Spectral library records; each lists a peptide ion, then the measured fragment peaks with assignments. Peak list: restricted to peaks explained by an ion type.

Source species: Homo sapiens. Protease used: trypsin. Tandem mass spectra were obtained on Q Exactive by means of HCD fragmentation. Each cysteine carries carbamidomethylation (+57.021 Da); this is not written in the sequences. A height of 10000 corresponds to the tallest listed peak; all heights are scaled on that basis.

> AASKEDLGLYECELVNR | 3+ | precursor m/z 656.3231
102.06 : 737 = immonium E
115.09 : 684 = a2+
133.04 : 856 = immonium C(cam)
136.08 : 10000 = immonium Y
143.08 : 522 = b2+
175.12 : 1493 = y1+
216.13 : 380 = int SK
265.12 : 965 = int YE-CO
272.07 : 594 = int EC-H2O
272.14 : 709 = y2-NH3+
289.16 : 2236 = y2+
290.08 : 924 = int EC
293.11 : 1345 = int YE
386.69 : 420 = b8++
388.23 : 2986 = y3+
395.70 : 583 = y6++
403.16 : 522 = int CEL
487.25 : 442 = b5+
501.31 : 3662 = y4+
602.28 : 696 = b6+
612.35 : 533 = y5-H2O+
630.36 : 3262 = y5+
715.36 : 708 = b7+
754.37 : 605 = b8-H2O+
772.38 : 3879 = b8+
790.39 : 7339 = y6+
857.47 : 707 = a9+
867.46 : 923 = b9-H2O+
885.47 : 4622 = b9+
901.42 : 1519 = y7-H2O+
919.43 : 5640 = y7+
1048.53 : 763 = b10+
1082.49 : 2808 = y8+
1177.57 : 454 = b11+
Est. probability: 0.99

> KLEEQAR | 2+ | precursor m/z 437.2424
102.05 : 1556 = immonium E
158.09 : 1088 = y1-NH3+
175.12 : 9059 = y1+
246.15 : 889 = y2+
374.21 : 1136 = y3+
428.73 : 2528 = precursor-NH3++
503.26 : 2237 = y4+
632.30 : 8902 = y5+
728.35 : 973 = y6-NH3+
745.38 : 10000 = y6+
Est. probability: 0.99

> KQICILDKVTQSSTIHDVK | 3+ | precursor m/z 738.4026
110.07 : 1378 = immonium H
129.10 : 10000 = y1-H2O+
147.11 : 1841 = y1+
239.15 : 1628 = b2-H2O+
240.13 : 1870 = b2-NH3+
244.13 : 944 = int DK
246.18 : 4141 = y2+
253.09 : 1351 = int HD
257.16 : 975 = b2+
274.12 : 1492 = int IC
361.21 : 1478 = y3+
370.24 : 1613 = b3+
387.21 : 1113 = int ICI
498.27 : 2671 = y4+
549.82 : 1616 = b9++
643.36 : 1764 = b5+
732.40 : 1036 = precursor-H2O+++
732.73 : 1740 = precursor-NH3+++
756.44 : 1794 = b6+
799.43 : 2083 = y7+
871.47 : 3149 = b7+
886.46 : 4502 = y8+
922.48 : 2444 = y16++
979.02 : 3855 = y17++
984.51 : 2683 = b17++
997.49 : 1194 = y9-NH3+
999.56 : 1477 = b8+
1014.52 : 1803 = y9+
1034.05 : 834 = b18++
1034.54 : 1615 = y18-NH3++
1043.05 : 1571 = y18++
1097.55 : 883 = y10-H2O+
1115.56 : 6362 = y10+
1214.63 : 2024 = y11+
Est. probability: 0.99